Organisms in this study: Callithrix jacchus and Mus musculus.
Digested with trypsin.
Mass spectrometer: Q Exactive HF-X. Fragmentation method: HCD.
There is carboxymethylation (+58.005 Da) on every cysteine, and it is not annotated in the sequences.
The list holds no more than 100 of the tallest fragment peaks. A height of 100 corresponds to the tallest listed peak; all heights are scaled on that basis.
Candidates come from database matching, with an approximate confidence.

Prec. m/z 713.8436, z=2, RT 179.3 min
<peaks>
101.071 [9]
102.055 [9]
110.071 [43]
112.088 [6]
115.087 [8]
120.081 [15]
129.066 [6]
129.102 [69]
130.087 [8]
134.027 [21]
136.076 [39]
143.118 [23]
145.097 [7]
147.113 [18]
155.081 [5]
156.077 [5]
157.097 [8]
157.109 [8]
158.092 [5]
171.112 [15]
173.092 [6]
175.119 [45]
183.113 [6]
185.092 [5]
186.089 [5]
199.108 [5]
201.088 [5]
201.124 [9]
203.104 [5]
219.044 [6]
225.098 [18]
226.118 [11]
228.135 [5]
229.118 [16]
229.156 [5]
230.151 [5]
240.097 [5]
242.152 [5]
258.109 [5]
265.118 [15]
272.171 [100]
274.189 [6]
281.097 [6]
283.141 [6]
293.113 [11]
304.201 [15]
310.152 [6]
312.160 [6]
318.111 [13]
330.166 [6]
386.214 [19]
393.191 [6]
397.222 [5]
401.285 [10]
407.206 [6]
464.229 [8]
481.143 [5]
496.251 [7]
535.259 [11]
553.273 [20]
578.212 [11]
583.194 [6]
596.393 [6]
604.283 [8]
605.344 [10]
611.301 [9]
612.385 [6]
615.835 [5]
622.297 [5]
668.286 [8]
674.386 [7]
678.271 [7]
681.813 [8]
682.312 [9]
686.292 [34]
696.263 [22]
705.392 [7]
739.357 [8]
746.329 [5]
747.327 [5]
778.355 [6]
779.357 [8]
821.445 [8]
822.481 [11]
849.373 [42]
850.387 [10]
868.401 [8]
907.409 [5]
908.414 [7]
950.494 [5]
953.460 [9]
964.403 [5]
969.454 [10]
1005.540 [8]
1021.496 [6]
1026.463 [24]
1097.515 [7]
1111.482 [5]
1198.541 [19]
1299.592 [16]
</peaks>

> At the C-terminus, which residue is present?
That is arginine (R).

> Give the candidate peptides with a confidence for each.
- LDTAGTEQFASMR, 0.90

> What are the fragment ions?
101.071 (immonium Q) | 102.055 (immonium E) | 112.088 (immonium R-NH3) | 120.081 (immonium F) | 157.109 (y1-H2O) | 158.092 (y1-NH3) | 175.119 (y1) | 201.124 (a2) | 229.118 (b2) | 312.160 (b3-H2O) | 330.166 (b3) | 393.191 (y3) | 464.229 (y4) | 611.301 (y5) | 739.357 (y6) | 850.387 (y7-H2O) | 868.401 (y7) | 969.454 (y8) | 1026.463 (y9) | 1097.515 (y10) | 1198.541 (y11)

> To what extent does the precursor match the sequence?
Calc. m/z 713.8352, error +11.8 ppm.